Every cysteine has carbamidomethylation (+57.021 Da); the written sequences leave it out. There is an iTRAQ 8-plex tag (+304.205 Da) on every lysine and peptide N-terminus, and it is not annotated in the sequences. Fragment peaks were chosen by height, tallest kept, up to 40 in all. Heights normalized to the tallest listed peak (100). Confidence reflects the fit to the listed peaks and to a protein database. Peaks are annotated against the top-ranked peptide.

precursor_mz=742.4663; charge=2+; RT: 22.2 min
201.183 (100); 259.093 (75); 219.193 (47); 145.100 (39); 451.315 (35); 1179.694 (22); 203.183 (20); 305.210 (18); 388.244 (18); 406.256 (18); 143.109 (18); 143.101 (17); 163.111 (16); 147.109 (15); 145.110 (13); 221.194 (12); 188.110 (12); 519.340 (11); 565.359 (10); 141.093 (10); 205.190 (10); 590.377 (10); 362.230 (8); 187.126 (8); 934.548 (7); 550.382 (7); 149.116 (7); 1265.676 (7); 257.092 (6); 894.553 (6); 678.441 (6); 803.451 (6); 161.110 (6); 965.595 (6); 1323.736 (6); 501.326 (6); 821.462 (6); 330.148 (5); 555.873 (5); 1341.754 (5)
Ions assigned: 305.210 is tag ion, 406.256 is b1, 451.315 is y1, 501.326 is b2-H2O, 519.340 is b2, 550.382 is y2, 590.377 is b3, 803.451 is b6-H2O, 821.462 is b6, 894.553 is y6, 934.548 is b7, 965.595 is y7
Plausible peptides: {"TIAGSSLVK": "99%"}
Formula: C52[13C]14H118N16[15N]2O19
Calculated monoisotopic mass: 1482.9231 Da
Bonds covered: 6 of 8
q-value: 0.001
From protein: Arginine biosynthesis bifunctional protein ArgJ (argJ, B0JYC7)
Location: 302-310
Organism: Microcystis aeruginosa
Observed mass: 1482.918 Da

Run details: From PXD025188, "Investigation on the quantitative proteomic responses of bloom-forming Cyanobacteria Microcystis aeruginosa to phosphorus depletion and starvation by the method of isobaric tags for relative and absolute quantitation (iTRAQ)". Taxon: Microcystis aeruginosa. Conditions of this sample: strain: FACHB-905; material: cells; medium: BG-11 with varied phosphorus; time: 7 days; mixed conditions: phosphorus 5.4 mg/L (2 replicates), 0.054 mg/L (3 replicates), 0 mg/L (3 replicates); fraction: SCX fraction 7. The enzyme used for digestion was trypsin. These are HCD spectra acquired on Q Exactive HF.